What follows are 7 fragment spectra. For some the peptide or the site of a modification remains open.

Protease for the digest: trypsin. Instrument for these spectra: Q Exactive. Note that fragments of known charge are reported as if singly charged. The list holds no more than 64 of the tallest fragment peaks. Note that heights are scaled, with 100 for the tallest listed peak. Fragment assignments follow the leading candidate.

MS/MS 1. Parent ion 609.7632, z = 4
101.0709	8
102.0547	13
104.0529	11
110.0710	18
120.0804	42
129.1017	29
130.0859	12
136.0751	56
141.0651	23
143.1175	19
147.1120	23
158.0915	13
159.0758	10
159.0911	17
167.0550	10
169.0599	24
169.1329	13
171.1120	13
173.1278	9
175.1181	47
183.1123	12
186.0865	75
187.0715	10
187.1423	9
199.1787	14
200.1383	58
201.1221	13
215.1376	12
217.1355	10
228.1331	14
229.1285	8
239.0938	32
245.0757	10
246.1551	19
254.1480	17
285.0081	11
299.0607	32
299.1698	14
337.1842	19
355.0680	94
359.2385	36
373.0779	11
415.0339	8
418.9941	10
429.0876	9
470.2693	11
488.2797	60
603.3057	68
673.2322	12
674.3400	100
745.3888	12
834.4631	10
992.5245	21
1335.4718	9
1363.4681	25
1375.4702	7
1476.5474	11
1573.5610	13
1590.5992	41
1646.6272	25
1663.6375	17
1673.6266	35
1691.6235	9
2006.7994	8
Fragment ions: 175.1181 [y1], 246.1551 [y2], 359.2385 [y3], 488.2797 [y4], 603.3057 [y5], 674.3400 [y6], 745.3888 [y7], 2006.7994 [y18], 186.0865 [b2], 299.1698 [b3], 1363.4681 [b12], 1476.5474 [b13], 1590.5992 [b14], 1691.6235 [b15], 229.1285 [y2-NH3], 470.2693 [y4-H2O], 169.0599 [b2-NH3], 1573.5610 [b14-NH3], 1673.6266 [b15-H2O], 158.0915 [a2], 1335.4718 [a12], 141.0651 [int. SA-H2O], 159.0758 [int. SA], 187.0715 [int. AD], 200.1383 [int. NL-CO], 228.1331 [int. NL], 245.0757 [int. DE], 102.0547 [imm. E], 104.0529 [imm. M], 136.0751 [imm. Y]
Suggested sequence: ANLMSADYDNTELNTAADELAR + a calcium ion in place of two protons (+37.947 Da) (site open) (confidence 0.90)

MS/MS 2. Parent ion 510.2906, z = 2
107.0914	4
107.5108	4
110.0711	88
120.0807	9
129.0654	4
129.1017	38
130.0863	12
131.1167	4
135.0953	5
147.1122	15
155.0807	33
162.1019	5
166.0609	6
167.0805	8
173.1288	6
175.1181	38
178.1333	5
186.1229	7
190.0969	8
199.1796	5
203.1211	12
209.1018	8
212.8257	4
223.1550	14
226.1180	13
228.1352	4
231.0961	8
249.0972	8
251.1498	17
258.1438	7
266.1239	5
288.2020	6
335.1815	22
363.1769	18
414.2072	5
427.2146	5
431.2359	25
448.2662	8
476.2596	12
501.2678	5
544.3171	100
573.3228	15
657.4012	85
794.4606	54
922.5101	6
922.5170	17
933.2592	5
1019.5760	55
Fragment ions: 175.1181 [y1], 431.2359 [y4], 544.3171 [y5], 657.4012 [y6], 794.4606 [y7], 922.5170 [y9], 155.0807 [b2], 226.1180 [b3], 363.1769 [b4], 476.2596 [b5], 414.2072 [y4-NH3], 335.1815 [a4], 448.2662 [a5], 1019.5760 [precursor], 129.0654 [int. GA], 209.1018 [int. AH], 223.1550 [int. HL-CO], 228.1352 [int. IN], 251.1498 [int. HL], 266.1239 [int. GAH], 110.0711 [imm. H]
Suggested sequence: PGAHLINAAR (confidence 0.99)
Calculated mass: 1018.5672 Da
Explained intensity: 73%

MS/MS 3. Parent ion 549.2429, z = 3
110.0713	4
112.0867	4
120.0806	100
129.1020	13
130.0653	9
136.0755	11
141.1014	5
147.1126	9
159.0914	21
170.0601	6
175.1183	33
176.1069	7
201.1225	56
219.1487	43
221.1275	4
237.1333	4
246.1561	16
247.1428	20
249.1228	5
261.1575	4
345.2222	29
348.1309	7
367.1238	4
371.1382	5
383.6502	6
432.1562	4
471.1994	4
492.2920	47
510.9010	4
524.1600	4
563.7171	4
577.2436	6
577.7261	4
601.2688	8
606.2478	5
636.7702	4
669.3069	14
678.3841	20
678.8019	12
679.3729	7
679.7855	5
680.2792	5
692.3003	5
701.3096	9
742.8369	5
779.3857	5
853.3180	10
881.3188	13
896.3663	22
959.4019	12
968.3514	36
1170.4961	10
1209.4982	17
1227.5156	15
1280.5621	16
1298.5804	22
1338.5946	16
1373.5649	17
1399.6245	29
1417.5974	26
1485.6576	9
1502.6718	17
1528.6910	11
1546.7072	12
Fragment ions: 175.1183 [y1], 246.1561 [y2], 345.2222 [y3], 492.2920 [y4], 601.2688 [y10^2], 1417.5974 [y12], 510.9010 [y13^3], 853.3180 [b8], 968.3514 [b9], 201.1225 [a2], 219.1487 [int. FV-CO], 247.1428 [int. FV], 112.0867 [imm. R-NH3], 120.0806 [imm. F], 159.0914 [imm. W]
Suggested sequence: DLTDIEGADWFVAR and a calcium ion in place of two protons (+37.947 Da), position not fixed by the fragments (confidence 0.90)

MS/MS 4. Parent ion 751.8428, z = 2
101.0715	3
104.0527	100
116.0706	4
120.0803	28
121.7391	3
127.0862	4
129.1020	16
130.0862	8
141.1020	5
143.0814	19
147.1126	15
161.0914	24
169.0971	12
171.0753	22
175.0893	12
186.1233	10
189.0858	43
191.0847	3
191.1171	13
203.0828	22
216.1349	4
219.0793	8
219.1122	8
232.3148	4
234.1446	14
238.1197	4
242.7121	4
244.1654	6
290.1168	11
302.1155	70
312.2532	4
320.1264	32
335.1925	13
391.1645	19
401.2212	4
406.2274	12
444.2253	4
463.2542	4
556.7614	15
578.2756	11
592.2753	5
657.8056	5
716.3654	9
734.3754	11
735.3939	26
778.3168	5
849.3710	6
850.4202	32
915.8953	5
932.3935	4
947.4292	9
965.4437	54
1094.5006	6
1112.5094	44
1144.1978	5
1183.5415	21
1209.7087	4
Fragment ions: 147.1126 [y1], 234.1446 [y2], 335.1925 [y3], 406.2274 [y4], 735.3939 [y7], 850.4202 [y8], 965.4437 [y9], 1112.5094 [y10], 556.7614 [y10^2], 1183.5415 [y11], 592.2753 [y11^2], 657.8056 [y12^2], 189.0858 [b2], 320.1264 [b3], 391.1645 [b4], 129.1020 [y1-H2O], 130.0862 [y1-NH3], 216.1349 [y2-H2O], 947.4292 [y9-H2O], 1094.5006 [y10-H2O], 171.0753 [b2-H2O], 302.1155 [b3-H2O], 161.0914 [a2], 175.0893 [int. MA-CO], 191.0847 [int. SM-CO], 191.1171 [int. AF-CO], 203.0828 [int. MA], 219.0793 [int. SM], 219.1122 [int. AF], 290.1168 [int. SMA], 104.0527 [imm. M], 120.0803 [imm. F]
Suggested sequence: TSMAFDDGSK(cam)ATSK (confidence 0.70)

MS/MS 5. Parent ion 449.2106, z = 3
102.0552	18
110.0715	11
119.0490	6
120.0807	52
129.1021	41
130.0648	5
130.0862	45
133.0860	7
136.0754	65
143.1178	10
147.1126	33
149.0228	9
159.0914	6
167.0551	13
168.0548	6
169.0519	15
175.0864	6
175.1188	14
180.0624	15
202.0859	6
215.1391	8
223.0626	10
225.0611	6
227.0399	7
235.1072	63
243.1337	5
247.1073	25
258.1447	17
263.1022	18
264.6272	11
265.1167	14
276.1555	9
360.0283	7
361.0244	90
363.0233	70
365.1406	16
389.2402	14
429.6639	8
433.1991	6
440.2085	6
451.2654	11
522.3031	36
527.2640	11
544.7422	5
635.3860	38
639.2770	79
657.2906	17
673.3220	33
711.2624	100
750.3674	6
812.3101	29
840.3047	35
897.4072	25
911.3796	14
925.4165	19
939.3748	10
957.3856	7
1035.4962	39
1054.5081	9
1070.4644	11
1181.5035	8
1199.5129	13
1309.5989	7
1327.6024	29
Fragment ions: 147.1126 [y1], 276.1555 [y2], 389.2402 [y3], 527.2640 [y9^2], 957.3856 [b8], 1070.4644 [b9], 1199.5129 [b10], 129.1021 [y1-H2O], 130.0862 [y1-NH3], 258.1447 [y2-H2O], 433.1991 [y7-H2O^2], 1035.4962 [y9-H2O], 711.2624 [b6-H2O], 840.3047 [b7-H2O], 939.3748 [b8-H2O], 1181.5035 [b10-H2O], 102.0552 [a1], 265.1167 [a2], 136.0754 [imm. Y]
Suggested sequence: EYGLIDEVLEK, carrying a calcium ion in place of two protons (+37.947 Da) at an undetermined site (confidence 0.40)

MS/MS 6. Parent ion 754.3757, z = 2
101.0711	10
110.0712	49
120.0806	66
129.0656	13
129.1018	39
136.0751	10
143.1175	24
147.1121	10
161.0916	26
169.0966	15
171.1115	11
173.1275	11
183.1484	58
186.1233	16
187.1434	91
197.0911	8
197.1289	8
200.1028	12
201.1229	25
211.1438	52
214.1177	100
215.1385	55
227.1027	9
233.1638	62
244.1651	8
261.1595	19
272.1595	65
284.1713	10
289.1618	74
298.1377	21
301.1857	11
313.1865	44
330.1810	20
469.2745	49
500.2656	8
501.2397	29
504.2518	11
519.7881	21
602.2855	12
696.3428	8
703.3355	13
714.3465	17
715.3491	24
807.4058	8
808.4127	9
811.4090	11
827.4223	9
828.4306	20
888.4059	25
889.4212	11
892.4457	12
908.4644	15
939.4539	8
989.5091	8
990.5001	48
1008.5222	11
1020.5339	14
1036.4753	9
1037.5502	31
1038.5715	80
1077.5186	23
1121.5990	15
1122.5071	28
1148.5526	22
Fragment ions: 289.1618 [y2], 501.2397 [y4], 602.2855 [y5], 703.3355 [y6], 888.4059 [y8], 1122.5071 [y10], 215.1385 [b2], 272.1595 [b3], 197.1289 [b2-H2O], 187.1434 [a2], 244.1651 [a3], 101.0711 [imm. Q], 120.0806 [imm. F]
Suggested sequence: TLGISFGQTTPDNR isolated at M+1 (confidence 0.90)
Calculated mass: 1505.7474 Da
Explained intensity: 29%

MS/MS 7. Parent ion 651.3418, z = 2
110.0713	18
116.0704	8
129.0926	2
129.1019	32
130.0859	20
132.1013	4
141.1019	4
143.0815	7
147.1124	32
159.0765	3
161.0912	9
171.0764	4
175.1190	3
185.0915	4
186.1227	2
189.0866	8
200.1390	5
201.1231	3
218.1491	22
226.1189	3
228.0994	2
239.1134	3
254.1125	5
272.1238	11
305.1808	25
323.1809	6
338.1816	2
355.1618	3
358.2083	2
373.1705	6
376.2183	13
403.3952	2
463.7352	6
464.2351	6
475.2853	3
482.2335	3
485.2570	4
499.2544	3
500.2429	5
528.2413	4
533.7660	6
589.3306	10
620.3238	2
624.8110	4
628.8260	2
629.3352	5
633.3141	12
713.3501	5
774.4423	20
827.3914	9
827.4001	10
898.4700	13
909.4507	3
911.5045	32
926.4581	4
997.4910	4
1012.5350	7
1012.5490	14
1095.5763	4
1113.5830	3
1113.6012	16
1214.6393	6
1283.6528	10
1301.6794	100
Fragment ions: 147.1124 [y1], 218.1491 [y2], 305.1808 [y3], 376.2183 [y4], 475.2853 [y5], 589.3306 [y6], 774.4423 [y7], 911.5045 [y8], 1012.5490 [y9], 1113.6012 [y10], 1214.6393 [y11], 189.0866 [b2], 528.2413 [b5], 713.3501 [b6], 827.4001 [b7], 926.4581 [b8], 463.7352 [b8^2], 997.4910 [b9], 499.2544 [b9^2], 129.1019 [y1-H2O], 130.0859 [y1-NH3], 200.1390 [y2-H2O], 201.1231 [y2-NH3], 358.2083 [y4-H2O], 1095.5763 [y10-H2O], 171.0764 [b2-H2O], 272.1238 [b3-H2O], 373.1705 [b4-H2O], 909.4507 [b8-NH3], 533.7660 [b10-H2O^2], 161.0912 [a2], 500.2429 [a5], 898.4700 [a8], 1301.6794 [precursor], 159.0765 [int. AS], 239.1134 [int. TH], 323.1809 [int. HK(cam)], 110.0713 [imm. H], 464.2351 [b8^2+i]
Suggested sequence: STTTHK(cam)NVASAK (confidence 0.90)
Calculated mass: 1300.6735 Da
Explained intensity: 82%